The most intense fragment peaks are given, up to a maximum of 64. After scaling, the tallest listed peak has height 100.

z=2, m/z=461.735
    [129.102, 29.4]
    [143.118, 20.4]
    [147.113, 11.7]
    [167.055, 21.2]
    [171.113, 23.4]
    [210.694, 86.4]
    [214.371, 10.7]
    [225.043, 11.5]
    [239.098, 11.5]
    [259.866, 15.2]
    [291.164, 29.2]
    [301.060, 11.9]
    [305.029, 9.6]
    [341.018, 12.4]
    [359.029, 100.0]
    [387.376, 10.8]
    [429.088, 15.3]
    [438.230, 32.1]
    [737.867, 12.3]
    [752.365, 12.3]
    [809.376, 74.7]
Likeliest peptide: LGGDAAFSGK
ID confidence: 99%
Elemental formula: C40H63N11O14
Calculated monoisotopic mass: 921.4556 Da
Matched intensity: 41%
Cleavages seen: 5 of 9
From protein: Uncharacterized sugar kinase YdjE (ydjE, O34768)
Location: 49-58
Neutral mass: 921.455 Da
Stretches of unproven order: G3-A6, S8-G9
Peaks accounted for: 129.102: y1-H2O, 143.118: a2, 147.113: y1, 171.113: b2, 291.164: y3, 438.230: y4, 752.365: y8, 809.376: y9

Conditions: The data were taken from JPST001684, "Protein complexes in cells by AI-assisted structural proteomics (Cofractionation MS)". Material from Bacillus subtilis subsp. subtilis str. 168 was analysed. Experimental condition: strain: 168. Protease used: trypsin. Spectra were acquired on Q Exactive.